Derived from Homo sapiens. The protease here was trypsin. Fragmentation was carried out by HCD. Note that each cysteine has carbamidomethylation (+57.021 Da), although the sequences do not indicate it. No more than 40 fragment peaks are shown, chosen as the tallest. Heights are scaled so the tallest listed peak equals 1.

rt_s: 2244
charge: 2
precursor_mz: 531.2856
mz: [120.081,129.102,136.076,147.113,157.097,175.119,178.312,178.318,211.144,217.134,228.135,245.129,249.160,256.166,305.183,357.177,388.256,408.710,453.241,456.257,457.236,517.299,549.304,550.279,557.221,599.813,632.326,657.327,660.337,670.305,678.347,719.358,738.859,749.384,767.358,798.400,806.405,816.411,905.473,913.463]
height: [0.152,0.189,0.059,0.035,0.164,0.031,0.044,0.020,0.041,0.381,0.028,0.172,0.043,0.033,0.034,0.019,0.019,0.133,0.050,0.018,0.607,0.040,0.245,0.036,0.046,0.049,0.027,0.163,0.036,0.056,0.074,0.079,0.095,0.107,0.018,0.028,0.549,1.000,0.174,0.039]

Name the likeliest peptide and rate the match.
* GVVGAEPFSAK (prob. 0.99)

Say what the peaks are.
147.113 -> y1 | 305.183 -> y3 | 549.304 -> y5 | 678.347 -> y6 | 749.384 -> y7 | 806.405 -> y8 | 905.473 -> y9 | 453.241 -> y9++ | 157.097 -> b2 | 256.166 -> b3 | 660.337 -> y6-H2O | 129.102 -> a2 | 228.135 -> int. VGA | 357.177 -> int. VGAE | 120.081 -> imm. F

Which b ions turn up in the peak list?
b2 and b3.

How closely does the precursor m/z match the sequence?
The error is +1.3 ppm relative to the theoretical m/z of 531.2849.

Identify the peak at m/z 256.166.
m/z: 256.166 | Ion: b3 | Description: the first 3 residues (GVV), charge 1+